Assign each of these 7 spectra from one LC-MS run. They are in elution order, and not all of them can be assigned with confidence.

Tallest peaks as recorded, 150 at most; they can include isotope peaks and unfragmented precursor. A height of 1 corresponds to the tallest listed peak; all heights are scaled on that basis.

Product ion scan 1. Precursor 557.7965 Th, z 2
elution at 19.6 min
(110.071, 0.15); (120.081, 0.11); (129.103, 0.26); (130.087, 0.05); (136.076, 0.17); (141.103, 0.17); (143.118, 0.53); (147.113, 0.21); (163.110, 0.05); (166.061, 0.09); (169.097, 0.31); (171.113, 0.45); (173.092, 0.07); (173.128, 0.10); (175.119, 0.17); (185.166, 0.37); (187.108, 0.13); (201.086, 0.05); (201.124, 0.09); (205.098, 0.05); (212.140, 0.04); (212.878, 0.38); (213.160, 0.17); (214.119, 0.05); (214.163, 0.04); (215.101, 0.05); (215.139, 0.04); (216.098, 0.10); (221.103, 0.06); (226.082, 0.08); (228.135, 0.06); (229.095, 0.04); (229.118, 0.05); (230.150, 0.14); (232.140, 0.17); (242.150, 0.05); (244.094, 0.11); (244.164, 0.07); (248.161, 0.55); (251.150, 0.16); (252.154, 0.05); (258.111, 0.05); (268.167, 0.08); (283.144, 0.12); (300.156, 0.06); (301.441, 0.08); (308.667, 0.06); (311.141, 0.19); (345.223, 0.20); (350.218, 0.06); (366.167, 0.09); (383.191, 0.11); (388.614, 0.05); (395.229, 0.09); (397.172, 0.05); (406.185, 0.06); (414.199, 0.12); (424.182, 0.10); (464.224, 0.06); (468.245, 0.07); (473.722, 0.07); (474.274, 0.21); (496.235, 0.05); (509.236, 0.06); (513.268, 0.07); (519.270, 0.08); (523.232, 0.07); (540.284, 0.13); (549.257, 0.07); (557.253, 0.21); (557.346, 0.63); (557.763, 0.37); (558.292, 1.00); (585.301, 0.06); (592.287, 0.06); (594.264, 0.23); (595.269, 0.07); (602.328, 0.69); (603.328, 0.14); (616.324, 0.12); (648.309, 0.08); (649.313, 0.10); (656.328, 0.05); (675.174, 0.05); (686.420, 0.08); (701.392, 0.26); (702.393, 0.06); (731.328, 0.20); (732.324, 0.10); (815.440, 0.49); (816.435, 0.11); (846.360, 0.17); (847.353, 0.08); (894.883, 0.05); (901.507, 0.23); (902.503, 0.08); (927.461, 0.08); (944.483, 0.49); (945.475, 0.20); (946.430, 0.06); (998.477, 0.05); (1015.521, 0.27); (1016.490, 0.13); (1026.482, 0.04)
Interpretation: VAENVQE(cam)LR
Estimated confidence: 50%
Neutral mass: 1113.578 Da
Interpreted peaks:
| m/z | ion |
|---|---|
| 143.118 | a2+ |
| 171.113 | b2+ |
| 175.119 | y1+ |
| 300.156 | b3+ |
| 397.172 | b4-NH3+ |
| 414.199 | b4+ |
| 474.274 | y3+ |
| 513.268 | b5+ |
| 585.301 | y4-NH3+ |
| 602.328 | y4+ |
| 603.328 | y4+ 13C |
| 701.392 | y5+ |
| 702.393 | y5+ 13C |
| 815.440 | y6+ |
| 927.461 | y7-NH3+ |
| 944.483 | y7+ |
| 1015.521 | y8+ |

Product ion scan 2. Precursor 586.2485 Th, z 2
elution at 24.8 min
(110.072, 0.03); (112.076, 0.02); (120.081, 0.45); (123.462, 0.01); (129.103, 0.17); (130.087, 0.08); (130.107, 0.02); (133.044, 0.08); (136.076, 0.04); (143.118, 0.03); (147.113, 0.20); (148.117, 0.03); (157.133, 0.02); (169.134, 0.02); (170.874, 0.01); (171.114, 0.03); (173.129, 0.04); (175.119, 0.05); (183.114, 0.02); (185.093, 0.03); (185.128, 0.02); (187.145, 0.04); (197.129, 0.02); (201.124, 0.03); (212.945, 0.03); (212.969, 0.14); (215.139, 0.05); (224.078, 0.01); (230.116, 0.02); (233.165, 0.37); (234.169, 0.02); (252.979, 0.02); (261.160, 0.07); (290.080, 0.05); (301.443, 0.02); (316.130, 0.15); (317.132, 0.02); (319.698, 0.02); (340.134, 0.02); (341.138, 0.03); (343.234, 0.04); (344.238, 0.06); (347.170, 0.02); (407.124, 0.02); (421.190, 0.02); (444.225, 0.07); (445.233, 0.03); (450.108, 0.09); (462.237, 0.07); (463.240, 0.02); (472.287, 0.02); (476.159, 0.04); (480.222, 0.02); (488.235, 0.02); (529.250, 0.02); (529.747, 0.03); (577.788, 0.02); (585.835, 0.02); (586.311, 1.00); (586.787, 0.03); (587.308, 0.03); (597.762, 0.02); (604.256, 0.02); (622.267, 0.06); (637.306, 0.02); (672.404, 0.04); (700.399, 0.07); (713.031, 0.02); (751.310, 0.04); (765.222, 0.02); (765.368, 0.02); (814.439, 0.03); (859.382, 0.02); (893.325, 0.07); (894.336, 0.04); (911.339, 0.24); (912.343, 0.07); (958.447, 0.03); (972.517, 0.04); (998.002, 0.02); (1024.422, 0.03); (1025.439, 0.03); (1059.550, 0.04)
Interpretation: FLC(cam)EC(cam)PW(diox)K
Estimated confidence: 90%
PTMs: carbamidomethylation on C3, carbamidomethylation on C5 and dioxidation on W7
Calculated monoisotopic mass: 1170.4838 Da
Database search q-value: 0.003
Source protein: Pyruvate carboxylase (pcxa, A0A0R4IFJ4)
Residues: 620-627
Neutral mass: 1170.482 Da
Order not shown by the fragments: P6-W7
Interpreted peaks:
| m/z | ion |
|---|---|
| 120.081 | imm(F) |
| 129.103 | y1-H2O+ |
| 130.087 | y1-NH3+ |
| 130.107 | y1-H2O+ 13C |
| 133.044 | imm(C(cam)) |
| 147.113 | y1+ |
| 148.117 | y1+ 13C |
| 233.165 | a2+ |
| 234.169 | a2+ 13C |
| 261.160 | b2+ |
| 290.080 | C(cam)E internal |
| 316.130 | PW(diox) internal |
| 317.132 | PW(diox) internal 13C |
| 347.170 | y2-H2O+ |
| 421.190 | b3+ |
| 444.225 | y3-H2O+ |
| 445.233 | y3-H2O+ 13C |
| 462.237 | y3+ |
| 463.240 | y3+ 13C |
| 476.159 | C(cam)PW(diox) internal |
| 604.256 | y4-H2O+ |
| 622.267 | y4+ |
| 751.310 | y5+ |
| 893.325 | y6-H2O+ |
| 894.336 | y6-H2O+ 13C |
| 911.339 | y6+ |
| 912.343 | y6+ 13C |
| 1024.422 | y7+ |

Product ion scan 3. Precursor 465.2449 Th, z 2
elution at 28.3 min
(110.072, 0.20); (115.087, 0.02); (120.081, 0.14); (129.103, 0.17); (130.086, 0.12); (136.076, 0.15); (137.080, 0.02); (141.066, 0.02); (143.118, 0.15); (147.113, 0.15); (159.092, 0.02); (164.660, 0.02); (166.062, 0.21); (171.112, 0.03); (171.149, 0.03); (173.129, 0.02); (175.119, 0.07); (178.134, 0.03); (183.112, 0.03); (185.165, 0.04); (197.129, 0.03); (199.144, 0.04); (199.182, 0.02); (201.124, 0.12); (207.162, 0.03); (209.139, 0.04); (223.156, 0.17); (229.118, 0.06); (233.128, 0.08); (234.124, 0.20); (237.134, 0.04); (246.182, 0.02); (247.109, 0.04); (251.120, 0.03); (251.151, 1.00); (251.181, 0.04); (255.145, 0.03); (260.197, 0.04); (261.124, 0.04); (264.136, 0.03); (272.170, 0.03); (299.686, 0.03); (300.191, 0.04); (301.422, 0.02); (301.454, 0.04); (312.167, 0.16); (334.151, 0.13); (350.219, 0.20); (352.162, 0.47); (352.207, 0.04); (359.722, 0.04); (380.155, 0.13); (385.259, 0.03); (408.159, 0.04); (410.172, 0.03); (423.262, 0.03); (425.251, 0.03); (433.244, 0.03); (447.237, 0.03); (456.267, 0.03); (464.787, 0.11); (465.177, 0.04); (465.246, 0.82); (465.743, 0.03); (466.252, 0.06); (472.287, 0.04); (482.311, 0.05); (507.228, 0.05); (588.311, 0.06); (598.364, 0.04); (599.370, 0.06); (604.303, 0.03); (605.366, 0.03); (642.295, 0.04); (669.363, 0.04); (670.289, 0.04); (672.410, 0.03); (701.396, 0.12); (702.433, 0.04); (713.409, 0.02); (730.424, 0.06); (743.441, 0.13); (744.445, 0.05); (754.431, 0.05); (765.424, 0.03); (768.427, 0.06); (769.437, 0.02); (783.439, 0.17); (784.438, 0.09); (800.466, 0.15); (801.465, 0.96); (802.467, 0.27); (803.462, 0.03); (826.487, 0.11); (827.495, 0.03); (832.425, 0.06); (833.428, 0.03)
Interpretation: PYM(ox)VYIK
Estimated confidence: 90%
PTMs: oxidation on M3
Calculated monoisotopic mass: 928.4728 Da
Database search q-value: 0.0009
Source protein: Mast cell protease 2 isoform X1 (si:ch211-212d10.1, A0AC58IHY4)
Residues: 147-153
Neutral mass: 928.475 Da
Order not shown by the fragments: none
Interpreted peaks:
| m/z | ion |
|---|---|
| 129.103 | y1-H2O+ |
| 130.086 | y1-NH3+ |
| 136.076 | imm(Y) |
| 137.080 | imm(Y) 13C |
| 147.113 | y1+ |
| 233.128 | a2+ |
| 260.197 | y2+ |
| 261.124 | b2+ |
| 408.159 | b3+ |
| 423.262 | y3+ |
| 433.244 | parent-CH4SO++ |
| 465.246 | parent++ |
| 465.743 | parent++ 13C |
| 507.228 | b4+ |
| 605.366 | y5-CH4SO+ |
| 642.295 | a5+ |
| 669.363 | y5+ |
| 670.289 | b5+ |
| 768.427 | y6-CH4SO+ |
| 769.437 | y6-CH4SO+ 13C |
| 832.425 | y6+ |
| 833.428 | y6+ 13C |

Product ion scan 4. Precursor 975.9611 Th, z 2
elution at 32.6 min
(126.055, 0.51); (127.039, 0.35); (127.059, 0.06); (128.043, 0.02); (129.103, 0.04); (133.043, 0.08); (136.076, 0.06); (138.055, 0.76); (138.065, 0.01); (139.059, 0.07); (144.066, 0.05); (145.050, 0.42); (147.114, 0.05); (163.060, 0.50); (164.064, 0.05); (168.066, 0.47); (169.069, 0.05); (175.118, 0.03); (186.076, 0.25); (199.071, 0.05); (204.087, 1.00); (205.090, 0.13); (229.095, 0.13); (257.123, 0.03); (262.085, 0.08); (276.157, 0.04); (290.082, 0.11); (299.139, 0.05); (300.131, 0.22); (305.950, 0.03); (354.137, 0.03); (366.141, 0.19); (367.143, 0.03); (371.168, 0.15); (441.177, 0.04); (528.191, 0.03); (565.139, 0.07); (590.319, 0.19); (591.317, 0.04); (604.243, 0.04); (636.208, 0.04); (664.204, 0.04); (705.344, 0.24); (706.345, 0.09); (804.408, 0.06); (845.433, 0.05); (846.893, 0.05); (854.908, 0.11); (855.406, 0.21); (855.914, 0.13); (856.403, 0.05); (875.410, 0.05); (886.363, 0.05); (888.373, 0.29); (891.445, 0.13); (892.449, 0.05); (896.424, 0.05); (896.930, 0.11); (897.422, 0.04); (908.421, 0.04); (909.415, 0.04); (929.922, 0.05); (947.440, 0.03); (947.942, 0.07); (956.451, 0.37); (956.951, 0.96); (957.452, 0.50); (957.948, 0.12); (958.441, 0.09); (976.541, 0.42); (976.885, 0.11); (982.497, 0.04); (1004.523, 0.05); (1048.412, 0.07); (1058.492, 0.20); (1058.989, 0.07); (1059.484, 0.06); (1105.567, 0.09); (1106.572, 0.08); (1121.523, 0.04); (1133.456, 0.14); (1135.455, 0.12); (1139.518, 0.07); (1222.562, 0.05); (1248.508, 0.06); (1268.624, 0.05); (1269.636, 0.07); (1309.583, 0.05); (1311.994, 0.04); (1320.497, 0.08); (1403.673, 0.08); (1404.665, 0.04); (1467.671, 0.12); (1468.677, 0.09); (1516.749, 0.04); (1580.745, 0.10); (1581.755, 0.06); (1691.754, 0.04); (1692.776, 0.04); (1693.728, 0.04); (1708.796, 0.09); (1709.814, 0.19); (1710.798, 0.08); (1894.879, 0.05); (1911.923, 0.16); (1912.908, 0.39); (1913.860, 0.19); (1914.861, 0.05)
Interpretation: NNAALGTSTEM(ox)SQNDIIR
Estimated confidence: 60%
Neutral mass: 1949.908 Da
Interpreted peaks:
| m/z | ion |
|---|---|
| 175.118 | y1+ |
| 229.095 | b2+ |
| 300.131 | b3+ |
| 354.137 | b4-NH3+ |
| 371.168 | b4+ |
| 845.433 | y7+ |
| 1121.523 | y9+ |
| 1222.562 | y10+ |
| 1309.583 | y11+ |
| 1403.673 | y13-CH4SO+ |
| 1404.665 | y13-CH4SO+ 13C |
| 1467.671 | y13+ |
| 1468.677 | y13+ 13C |
| 1516.749 | y14-CH4SO+ |
| 1580.745 | y14+ |
| 1581.755 | y14+ 13C |

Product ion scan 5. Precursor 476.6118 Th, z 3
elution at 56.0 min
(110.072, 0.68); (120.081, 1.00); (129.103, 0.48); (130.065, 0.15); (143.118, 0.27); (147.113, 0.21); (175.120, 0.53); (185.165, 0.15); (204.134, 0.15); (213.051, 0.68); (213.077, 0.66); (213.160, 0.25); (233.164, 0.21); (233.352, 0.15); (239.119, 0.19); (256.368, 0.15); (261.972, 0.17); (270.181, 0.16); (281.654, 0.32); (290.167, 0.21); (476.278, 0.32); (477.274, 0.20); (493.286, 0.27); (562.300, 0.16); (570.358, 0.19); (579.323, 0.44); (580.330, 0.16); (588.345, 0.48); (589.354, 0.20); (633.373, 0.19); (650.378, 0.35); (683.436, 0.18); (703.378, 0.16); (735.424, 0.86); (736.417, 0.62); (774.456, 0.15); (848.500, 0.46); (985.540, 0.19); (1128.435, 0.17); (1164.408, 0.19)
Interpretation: KDVVHLFSNIVR picked at isotope +1
Estimated confidence: 90%
PTMs: none
Calculated monoisotopic mass: 1425.8092 Da
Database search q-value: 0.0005
Source protein: Calcium binding protein 39, like 1 isoform X1 (cab39l1, A0AB32T8Z7)
Residues: 97-108
Neutral mass: 1426.814 Da (M+1 peak)
Order not shown by the fragments: K1-V4, S8-V11
Interpreted peaks:
| m/z | ion |
|---|---|
| 110.072 | imm(H) |
| 120.081 | imm(F) |
| 175.120 | y1+ |
| 185.165 | IV-CO internal |
| 213.160 | IV internal |
| 281.654 | b5-NH3++ |
| 290.167 | b5++ |
| 476.278 | parent+++ |
| 493.286 | y8++ |
| 562.300 | b5-NH3+ |
| 579.323 | b5+ |
| 580.330 | b5+ 13C |
| 588.345 | y5+ |
| 735.424 | y6+ |
| 848.500 | y7+ |
| 985.540 | y8+ |

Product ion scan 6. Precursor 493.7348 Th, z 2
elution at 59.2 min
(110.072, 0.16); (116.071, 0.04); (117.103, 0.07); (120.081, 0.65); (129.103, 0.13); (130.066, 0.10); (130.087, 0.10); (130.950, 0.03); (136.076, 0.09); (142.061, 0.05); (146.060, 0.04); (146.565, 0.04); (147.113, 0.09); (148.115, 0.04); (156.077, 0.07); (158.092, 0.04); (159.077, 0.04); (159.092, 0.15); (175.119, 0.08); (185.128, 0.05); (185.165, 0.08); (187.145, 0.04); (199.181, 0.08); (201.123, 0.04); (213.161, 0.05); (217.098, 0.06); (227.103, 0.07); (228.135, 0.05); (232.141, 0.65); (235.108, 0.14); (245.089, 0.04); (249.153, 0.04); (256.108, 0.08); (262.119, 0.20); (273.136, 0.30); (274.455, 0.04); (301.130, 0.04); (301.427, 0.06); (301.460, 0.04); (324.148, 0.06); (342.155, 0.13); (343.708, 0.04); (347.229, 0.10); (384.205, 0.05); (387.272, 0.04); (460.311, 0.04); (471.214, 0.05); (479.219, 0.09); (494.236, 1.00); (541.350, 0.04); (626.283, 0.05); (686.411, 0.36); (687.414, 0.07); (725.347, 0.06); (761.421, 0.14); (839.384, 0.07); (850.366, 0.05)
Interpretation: FNVFHWH
Estimated confidence: 99%
PTMs: none
Calculated monoisotopic mass: 985.4559 Da
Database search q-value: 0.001
Neutral mass: 985.455 Da
Order not shown by the fragments: none
Interpreted peaks:
| m/z | ion |
|---|---|
| 110.072 | imm(H) |
| 120.081 | imm(F) |
| 156.077 | y1+ |
| 159.092 | imm(W) |
| 245.089 | b2-NH3+ |
| 262.119 | b2+ |
| 342.155 | y2+ |
| 384.205 | VFH internal |
| 471.214 | FHW internal |
| 479.219 | y3+ |
| 626.283 | y4+ |
| 725.347 | y5+ |
| 839.384 | y6+ |

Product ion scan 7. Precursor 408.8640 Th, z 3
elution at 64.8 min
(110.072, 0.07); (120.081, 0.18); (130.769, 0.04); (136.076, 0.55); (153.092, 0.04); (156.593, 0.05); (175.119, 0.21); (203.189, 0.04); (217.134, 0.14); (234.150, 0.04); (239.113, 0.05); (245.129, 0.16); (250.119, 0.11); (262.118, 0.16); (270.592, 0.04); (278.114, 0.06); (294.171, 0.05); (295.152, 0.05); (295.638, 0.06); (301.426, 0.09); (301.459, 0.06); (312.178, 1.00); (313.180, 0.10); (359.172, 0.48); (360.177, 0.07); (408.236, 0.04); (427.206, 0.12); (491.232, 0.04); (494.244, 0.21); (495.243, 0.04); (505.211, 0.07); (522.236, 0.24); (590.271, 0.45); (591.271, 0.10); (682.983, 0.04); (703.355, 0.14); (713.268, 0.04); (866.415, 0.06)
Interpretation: PFNYIYDHR
Estimated confidence: 99%
PTMs: none
Calculated monoisotopic mass: 1223.5724 Da
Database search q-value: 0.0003
Source protein: Leukocyte elastase inhibitor isoform X1 (serpinb1, A0AC58I2K6)
Residues: 205-213
Neutral mass: 1223.570 Da
Order not shown by the fragments: P1-F2
Interpreted peaks:
| m/z | ion |
|---|---|
| 110.072 | imm(H) |
| 120.081 | imm(F) |
| 136.076 | imm(Y) |
| 156.593 | y2++ |
| 175.119 | y1+ |
| 217.134 | a2+ |
| 245.129 | b2+ |
| 250.119 | NY-CO internal |
| 262.118 | FN internal |
| 278.114 | NY internal |
| 294.171 | y2-H2O+ |
| 295.152 | y2-NH3+ |
| 295.638 | y4++ |
| 312.178 | y2+ |
| 313.180 | y2+ 13C |
| 359.172 | b3+ |
| 360.177 | b3+ 13C |
| 427.206 | y3+ |
| 494.244 | a4+ |
| 495.243 | a4+ 13C |
| 505.211 | b4-NH3+ |
| 522.236 | b4+ |
| 590.271 | y4+ |
| 591.271 | y4+ 13C |
| 703.355 | y5+ |
| 866.415 | y6+ |

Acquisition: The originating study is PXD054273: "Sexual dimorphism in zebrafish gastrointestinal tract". The sample was sourced from Danio rerio. The sample: material: gastrointestinal tract. The peptides result from digestion with trypsin. The instrument was Q Exactive HF, and the fragmentation method was HCD.